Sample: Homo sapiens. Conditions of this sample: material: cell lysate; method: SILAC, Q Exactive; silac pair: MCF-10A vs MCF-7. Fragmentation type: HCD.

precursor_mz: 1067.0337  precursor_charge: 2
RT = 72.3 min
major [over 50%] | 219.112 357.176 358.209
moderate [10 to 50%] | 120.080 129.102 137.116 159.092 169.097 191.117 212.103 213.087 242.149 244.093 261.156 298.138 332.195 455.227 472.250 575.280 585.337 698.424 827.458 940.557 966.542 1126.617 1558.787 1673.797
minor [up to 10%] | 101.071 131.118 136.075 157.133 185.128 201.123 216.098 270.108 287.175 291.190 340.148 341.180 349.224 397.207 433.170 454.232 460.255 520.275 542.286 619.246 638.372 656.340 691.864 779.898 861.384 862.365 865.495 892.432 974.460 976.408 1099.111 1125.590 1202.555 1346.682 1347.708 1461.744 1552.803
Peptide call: AFIQDPDGYWIEILNPNK - 0.99
PTMs: none
Molecular formula: C100H145N23O29
Calculated mass: 2132.0579 Da
Observed mass: 2132.053 Da
Matched peaks: 261.156 -> y2, 358.209 -> y3, 472.250 -> y4, 585.337 -> y5, 698.424 -> y6, 827.458 -> y7, 940.557 -> y8, 1126.617 -> y9, 1461.744 -> y12, 1558.787 -> y13, 779.898 -> y13²⁺, 1673.797 -> y14, 219.112 -> b2, 332.195 -> b3, 460.255 -> b4, 575.280 -> b5, 129.102 -> y1-H2O, 341.180 -> y3-NH3, 455.227 -> y4-NH3, 892.432 -> y15-H2O²⁺, 191.117 -> a2, 212.103 -> internal-NP, 213.087 -> internal-DP, 216.098 -> internal-QD-CO, 242.149 -> internal-IQ, 244.093 -> internal-QD, 270.108 -> internal-PDG, 357.176 -> internal-IQD, 433.170 -> internal-PDGY, 454.232 -> internal-IQDP, 619.246 -> internal-PDGYW, 101.071 -> imm. Q, 120.080 -> imm. F, 136.075 -> imm. Y, 159.092 -> imm. W